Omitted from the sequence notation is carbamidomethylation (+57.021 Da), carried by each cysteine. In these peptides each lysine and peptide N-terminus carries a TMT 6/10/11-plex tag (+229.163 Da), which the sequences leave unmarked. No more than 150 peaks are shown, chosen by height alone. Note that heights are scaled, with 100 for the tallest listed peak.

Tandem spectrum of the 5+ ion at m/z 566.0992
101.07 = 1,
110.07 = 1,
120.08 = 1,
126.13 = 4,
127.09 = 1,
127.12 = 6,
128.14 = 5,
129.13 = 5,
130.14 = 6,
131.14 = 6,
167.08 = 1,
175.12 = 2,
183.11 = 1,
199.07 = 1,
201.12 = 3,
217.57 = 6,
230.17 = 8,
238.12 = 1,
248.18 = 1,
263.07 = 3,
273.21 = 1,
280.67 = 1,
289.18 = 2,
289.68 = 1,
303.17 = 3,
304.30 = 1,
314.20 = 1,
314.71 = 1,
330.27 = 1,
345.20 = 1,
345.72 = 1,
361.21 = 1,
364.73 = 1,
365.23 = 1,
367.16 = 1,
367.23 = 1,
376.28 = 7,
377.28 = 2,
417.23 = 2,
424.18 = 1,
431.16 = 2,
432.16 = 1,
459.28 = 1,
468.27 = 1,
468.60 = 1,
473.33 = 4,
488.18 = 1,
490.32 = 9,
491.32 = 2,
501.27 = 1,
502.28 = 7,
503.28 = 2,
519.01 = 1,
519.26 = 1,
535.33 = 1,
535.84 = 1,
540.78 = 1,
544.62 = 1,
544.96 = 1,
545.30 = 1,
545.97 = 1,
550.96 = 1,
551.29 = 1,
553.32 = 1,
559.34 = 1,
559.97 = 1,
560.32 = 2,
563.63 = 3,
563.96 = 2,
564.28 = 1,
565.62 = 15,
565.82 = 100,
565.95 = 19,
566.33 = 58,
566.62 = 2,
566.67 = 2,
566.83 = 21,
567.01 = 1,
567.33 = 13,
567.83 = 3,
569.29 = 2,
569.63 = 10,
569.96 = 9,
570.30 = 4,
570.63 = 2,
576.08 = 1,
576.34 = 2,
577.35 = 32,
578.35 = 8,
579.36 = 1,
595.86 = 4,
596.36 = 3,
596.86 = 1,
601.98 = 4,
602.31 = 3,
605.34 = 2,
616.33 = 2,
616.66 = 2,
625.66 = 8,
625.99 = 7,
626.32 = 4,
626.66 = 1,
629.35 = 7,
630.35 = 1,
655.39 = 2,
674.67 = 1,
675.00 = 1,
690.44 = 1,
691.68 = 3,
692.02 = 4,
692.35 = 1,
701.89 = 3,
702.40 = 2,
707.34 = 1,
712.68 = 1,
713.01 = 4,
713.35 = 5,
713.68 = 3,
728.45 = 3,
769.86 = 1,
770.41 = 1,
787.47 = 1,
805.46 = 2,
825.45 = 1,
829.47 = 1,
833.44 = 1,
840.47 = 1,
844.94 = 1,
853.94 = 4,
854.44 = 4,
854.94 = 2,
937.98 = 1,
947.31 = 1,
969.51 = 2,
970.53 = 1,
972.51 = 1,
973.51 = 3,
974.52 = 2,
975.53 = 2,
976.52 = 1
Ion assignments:
| m/z | ion |
|---|---|
| 376.28 | y1 +K |
| 490.32 | y2 +N |
| 577.35 | y3 +S |
| 289.18 | y3++ |
| 690.44 | y4 +I |
| 345.72 | y4++ |
| 805.46 | y5 +D |
| 367.23 | b1 +H |
| 605.34 | b3 +TH |
| 303.17 | b3++ |
| 833.44 | b5 +ID |
| 417.23 | b5++ |
| 595.86 | b6++ +K |
| 701.89 | b8++ +PD |
| 853.94 | b11++ +CSG |
| 569.63 | b11+++ |
| 601.98 | b12+++ +P |
| 937.98 | b13++ +A |
| 625.66 | b13+++ |
| 674.67 | b14+++ +M(ox) |
| 713.01 | b15+++ +D |
| 559.34 | y3-H2O |
| 280.67 | y3-NH3++ |
| 844.94 | b11-H2O++ |
| 183.11 | int. IS-H2O |
| 201.12 | int. IS |
| 263.07 | int. M(ox)D |
| 431.16 | int. PAM(ox)D |
| 110.07 | immonium H |
| 230.17 | tag ion |
| 126.13 | reporter |
| 127.12 | reporter |
| 128.14 | reporter |
| 129.13 | reporter |
| 130.14 | reporter |
| 131.14 | reporter |
| 289.68 | y3++ 13C |
| 377.28 | y1 13C |
| 432.16 | int. PAM(ox)D 13C |
| 491.32 | y2 13C |
| 569.96 | b11+++ 13C |
| 570.30 | b11+++ 13C2 |
| 570.63 | b11+++ 13C3 |
| 578.35 | y3 13C |
| 579.36 | y3 13C2 |
| 596.36 | b6++ 13C |
| 596.86 | b6++ 13C2 |
| 625.99 | b13+++ 13C |
| 626.32 | b13+++ 13C2 |
| 626.66 | b13+++ 13C3 |
| 675.00 | b14+++ 13C |
| 702.40 | b8++ 13C |
| 713.35 | b15+++ 13C |
| 854.44 | b11++ 13C |
| 854.94 | b11++ 13C2 |
Matches:
  HTHIDKPDCSGPAM(ox)DISNK: 0.99
PTMs: oxidation on M14
Elemental formula: C111[13C]12H199N30[15N]3O38S2
Error: +6.6 ppm
Explained intensity: 38%
Source protein: Transmembrane 9 superfamily member 2 (Tm9sf2, Q66HG5)
Residues: 242-260
Taxon: Rattus norvegicus
Order not fixed by the main ion series: T2-H3, I4-D5, P7-D8, C9-G11

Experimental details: The biological material was derived from Rattus norvegicus. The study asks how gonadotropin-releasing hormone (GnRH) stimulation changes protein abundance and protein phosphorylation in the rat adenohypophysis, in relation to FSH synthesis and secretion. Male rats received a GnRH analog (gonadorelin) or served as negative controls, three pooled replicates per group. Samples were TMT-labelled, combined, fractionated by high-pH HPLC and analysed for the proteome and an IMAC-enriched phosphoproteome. Recorded for this sample: material: adenohypophysis; multiplexed conditions: negative control and GnRH (gonadorelin) treated. Protein digestion was performed with trypsin. Run on Q Exactive HF, fragmented with HCD.